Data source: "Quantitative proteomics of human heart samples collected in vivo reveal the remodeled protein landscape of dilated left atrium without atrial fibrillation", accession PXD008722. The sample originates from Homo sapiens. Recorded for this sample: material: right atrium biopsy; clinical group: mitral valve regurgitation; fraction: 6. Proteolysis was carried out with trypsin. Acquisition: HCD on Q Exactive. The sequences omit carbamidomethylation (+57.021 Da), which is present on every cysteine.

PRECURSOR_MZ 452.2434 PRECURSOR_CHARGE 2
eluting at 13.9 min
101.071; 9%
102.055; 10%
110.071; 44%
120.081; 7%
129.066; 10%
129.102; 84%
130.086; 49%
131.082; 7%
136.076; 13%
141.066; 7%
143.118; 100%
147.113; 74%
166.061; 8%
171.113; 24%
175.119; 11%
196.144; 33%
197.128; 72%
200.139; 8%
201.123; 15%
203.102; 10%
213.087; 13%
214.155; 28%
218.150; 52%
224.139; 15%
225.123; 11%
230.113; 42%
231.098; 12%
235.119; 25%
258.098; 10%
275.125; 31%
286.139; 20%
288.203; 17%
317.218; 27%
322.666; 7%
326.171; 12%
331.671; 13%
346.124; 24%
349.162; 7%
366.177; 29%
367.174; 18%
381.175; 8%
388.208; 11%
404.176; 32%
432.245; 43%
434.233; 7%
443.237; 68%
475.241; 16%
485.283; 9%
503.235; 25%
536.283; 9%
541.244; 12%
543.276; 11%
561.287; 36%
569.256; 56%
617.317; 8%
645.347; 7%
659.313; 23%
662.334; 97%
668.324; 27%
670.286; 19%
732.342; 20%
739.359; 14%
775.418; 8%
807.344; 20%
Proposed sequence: QLTEDVAK (secure)
Calculated mass: 902.4709 Da | Matched intensity: 61% | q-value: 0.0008 | Protein match: Deubiquitinase OTUD6B (OTUD6B, Q8N6M0) | Position in protein: 47-54 | Taxon: Homo sapiens | Neutral mass: 902.472 Da | Order not shown by the fragments: none
Fragment assignments: 101.07 is a1, 102.06 is immonium E, 129.10 is y1-H2O, 130.09 is y1-NH3, 143.12 is VA-CO internal, 147.11 is y1, 171.11 is VA internal, 200.14 is y2-H2O, 201.12 is y2-NH3, 203.10 is TE-CO internal, 213.09 is TE-H2O internal, 214.16 is a2, 218.15 is y2, 224.14 is b2-H2O, 225.12 is b2-NH3, 231.10 is TE internal, 286.14 is DVA internal, 317.22 is y3, 322.67 is y6-H2O++, 326.17 is b3-NH3, 331.67 is y6++, 346.12 is TED internal, 432.25 is y4, 443.24 is p-H2O++, 543.28 is y5-H2O, 561.29 is y5, 569.26 is b5-H2O, 662.33 is y6, 668.32 is b6-H2O, 739.36 is b7-H2O, 775.42 is y7